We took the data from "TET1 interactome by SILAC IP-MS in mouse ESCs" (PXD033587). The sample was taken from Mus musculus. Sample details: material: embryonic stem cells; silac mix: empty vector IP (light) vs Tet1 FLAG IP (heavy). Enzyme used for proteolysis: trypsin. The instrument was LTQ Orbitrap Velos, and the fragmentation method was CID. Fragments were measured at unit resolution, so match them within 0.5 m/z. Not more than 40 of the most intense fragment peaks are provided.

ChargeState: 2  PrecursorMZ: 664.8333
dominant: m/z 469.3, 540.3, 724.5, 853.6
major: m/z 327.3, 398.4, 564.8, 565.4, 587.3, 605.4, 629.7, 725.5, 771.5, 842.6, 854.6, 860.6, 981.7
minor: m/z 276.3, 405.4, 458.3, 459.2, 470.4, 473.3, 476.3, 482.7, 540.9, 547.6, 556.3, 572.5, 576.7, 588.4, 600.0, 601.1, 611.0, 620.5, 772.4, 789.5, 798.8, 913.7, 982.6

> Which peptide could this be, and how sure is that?
#1 EAFQEALAAAGDK(+8) | confident, 99%

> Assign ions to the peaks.
540.3 = y6, 469.3 = y5, 853.6 = y9, 724.5 = y8, 587.3 = b5-H2O, 564.8 = y11 2+, 398.4 = y4, 981.7 = y10, 771.5 = b7-H2O, 854.6 = y9 iso1, 725.5 = y8 iso1, 842.6 = b8-H2O, 327.3 = y3, 860.6 = b8, 605.4 = b5, 476.3 = b4, 458.3 = b4-H2O, 982.6 = y10 iso1, 470.4 = y5 iso1, 789.5 = b7

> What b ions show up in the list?
b4, b5, b7 and b8.

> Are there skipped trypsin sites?
No site was missed.